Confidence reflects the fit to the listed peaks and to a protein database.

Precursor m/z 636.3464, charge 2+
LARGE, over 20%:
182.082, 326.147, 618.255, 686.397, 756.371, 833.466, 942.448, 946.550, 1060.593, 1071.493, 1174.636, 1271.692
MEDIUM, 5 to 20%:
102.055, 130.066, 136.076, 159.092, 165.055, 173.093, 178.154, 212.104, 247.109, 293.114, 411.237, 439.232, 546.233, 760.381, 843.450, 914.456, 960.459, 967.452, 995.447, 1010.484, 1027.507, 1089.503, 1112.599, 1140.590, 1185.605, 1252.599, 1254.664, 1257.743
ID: PNNIFGNRNLL (0.99)
Chemical formula: C56H90N18O16; Mass error: +0.0 ppm; Cleavages seen: 7 of 10; Measured neutral mass: 1270.678 Da; Order taken from the database: G6-N9
Labelled peaks: {"b2": 212.104, "b3": 326.147, "a4": 411.237, "b4": 439.232, "y6": 686.397, "y7": 833.466, "y8": 946.550, "b9-17": 1010.484, "b9": 1027.507, "y9": 1060.593, "a10": 1112.599, "b10": 1140.590, "y10": 1174.636, "p": 1271.692}

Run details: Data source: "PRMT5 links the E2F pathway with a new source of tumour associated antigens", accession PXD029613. Source species: Homo sapiens. Immunopeptidomics of HLA class I peptides from HCT116 colon cancer cells treated with the PRMT5 inhibitor T1-44 or DMSO vehicle. The aim is to find retained-intron-derived peptides presented on MHC class I after PRMT5 inhibition. Sample conditions: strain: HCT116; material: colon cancer cells. The peptides went into the measurement without being digested by a protease. The instrument was Orbitrap Fusion Lumos.